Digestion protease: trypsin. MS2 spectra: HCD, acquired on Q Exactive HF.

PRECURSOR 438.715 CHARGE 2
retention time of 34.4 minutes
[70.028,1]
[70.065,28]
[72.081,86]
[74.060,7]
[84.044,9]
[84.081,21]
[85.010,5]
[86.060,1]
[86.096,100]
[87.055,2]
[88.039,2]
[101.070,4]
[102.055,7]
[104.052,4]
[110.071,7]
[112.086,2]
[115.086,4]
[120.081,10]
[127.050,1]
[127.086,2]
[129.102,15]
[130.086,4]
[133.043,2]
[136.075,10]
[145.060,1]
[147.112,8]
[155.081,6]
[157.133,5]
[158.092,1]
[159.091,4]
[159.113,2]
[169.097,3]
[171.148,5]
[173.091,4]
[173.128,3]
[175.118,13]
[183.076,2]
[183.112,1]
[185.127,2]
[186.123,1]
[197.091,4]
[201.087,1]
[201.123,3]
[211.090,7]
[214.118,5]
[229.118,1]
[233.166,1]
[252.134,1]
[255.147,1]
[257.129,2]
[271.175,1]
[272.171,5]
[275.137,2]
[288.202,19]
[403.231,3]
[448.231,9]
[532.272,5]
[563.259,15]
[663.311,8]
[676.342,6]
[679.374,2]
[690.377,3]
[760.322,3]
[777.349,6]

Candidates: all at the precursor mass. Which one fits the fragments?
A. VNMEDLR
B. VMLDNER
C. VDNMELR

Result: A, VNMEDLR. Matched b and y ions: 7 for A, 2 for B and 3 for C.

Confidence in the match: very high, 99%
Explained peaks: imm(V) (72.081), imm(E-18) (84.044), imm(L/I) (86.096), imm(N) (87.055), imm(D) (88.039), imm(E) (102.055), imm(M) (104.052), imm(R-17) (112.086), y1-17 (158.092), y1 (175.118), a2 (186.123), b2-17 (197.091), int(DL-28) (201.123), b2 (214.118), int(DL) (229.118), y2-17 (271.175), y2 (288.202), y3 (403.231), y4 (532.272), y5 (663.311), y6-17 (760.322), y6 (777.349)